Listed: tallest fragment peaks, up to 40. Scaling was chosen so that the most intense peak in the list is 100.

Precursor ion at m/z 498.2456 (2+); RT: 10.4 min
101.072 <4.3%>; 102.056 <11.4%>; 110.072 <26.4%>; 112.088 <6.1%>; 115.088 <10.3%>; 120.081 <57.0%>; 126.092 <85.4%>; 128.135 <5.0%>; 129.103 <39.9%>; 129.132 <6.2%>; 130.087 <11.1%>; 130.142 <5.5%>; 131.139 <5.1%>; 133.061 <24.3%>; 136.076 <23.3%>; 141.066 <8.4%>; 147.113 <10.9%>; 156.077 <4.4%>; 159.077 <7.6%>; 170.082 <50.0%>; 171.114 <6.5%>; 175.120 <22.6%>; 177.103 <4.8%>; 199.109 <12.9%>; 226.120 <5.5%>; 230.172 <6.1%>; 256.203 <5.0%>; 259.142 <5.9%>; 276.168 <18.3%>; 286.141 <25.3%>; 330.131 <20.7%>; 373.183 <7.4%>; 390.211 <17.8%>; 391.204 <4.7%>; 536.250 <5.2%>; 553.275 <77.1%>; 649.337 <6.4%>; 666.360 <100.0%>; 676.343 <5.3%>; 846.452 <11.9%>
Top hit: DK[+86.0004]LYNTR 0.99
Molecular formula: C42H66N12O16
Calculated mass: 994.4720 Da
Error: +4.7 ppm
Explained intensity: 41%
Stretches of unproven order: D1-K2
Identified fragments: y1 = 175.120 | y2 = 276.168 | y3 = 390.211 | y4 = 553.275 | y5 = 666.360 | b2 = 330.131 | y2-NH3 = 259.142 | y3-NH3 = 373.183 | y4-NH3 = 536.250 | y5-NH3 = 649.337 | internal LYN = 391.204 | imm. R-NH3 = 112.088 | imm. Y = 136.076

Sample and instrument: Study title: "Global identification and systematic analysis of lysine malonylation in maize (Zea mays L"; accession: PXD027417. Organism(s): Zea mays. Sample details: strain: Qingnong-11; material: young leaves; time: four-leaf stage; setting: greenhouse, 25 °C; extract: anti-malonyllysine antibody enrichment of tryptic peptides. The peptides result from digestion with trypsin. Acquired on Q Exactive Plus with HCD.